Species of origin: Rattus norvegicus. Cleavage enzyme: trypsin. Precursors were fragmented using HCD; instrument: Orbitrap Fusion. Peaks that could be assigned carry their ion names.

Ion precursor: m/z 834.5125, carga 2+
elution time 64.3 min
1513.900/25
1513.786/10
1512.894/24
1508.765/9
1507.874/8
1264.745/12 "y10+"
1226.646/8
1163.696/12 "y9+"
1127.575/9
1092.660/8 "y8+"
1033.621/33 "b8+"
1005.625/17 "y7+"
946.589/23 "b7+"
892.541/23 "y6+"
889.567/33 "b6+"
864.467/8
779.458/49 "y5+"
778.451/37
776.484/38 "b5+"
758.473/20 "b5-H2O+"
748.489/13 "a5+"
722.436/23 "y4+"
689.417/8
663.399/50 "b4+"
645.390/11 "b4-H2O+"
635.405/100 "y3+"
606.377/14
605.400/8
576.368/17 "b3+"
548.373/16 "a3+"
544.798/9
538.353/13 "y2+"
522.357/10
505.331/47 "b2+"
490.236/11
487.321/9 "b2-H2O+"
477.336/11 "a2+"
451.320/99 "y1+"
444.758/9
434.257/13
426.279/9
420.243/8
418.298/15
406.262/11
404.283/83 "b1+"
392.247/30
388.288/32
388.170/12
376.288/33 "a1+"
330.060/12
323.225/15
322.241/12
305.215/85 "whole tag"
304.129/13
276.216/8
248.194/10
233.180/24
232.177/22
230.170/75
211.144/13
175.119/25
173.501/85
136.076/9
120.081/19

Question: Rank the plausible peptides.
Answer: [TMTpro]-VTASLLGSPSK[TMTpro] (confident)

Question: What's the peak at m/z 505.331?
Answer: m/z 505.331 = b2+; the first 2 residues (VT), charge 1+.

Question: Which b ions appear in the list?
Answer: b1, b2, b3, b4, b5, b6, b7 and b8.

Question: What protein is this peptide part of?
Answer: Serine/threonine-protein kinase MRCK beta (Cdc42bpb, Q7TT49), residues 1179 to 1189.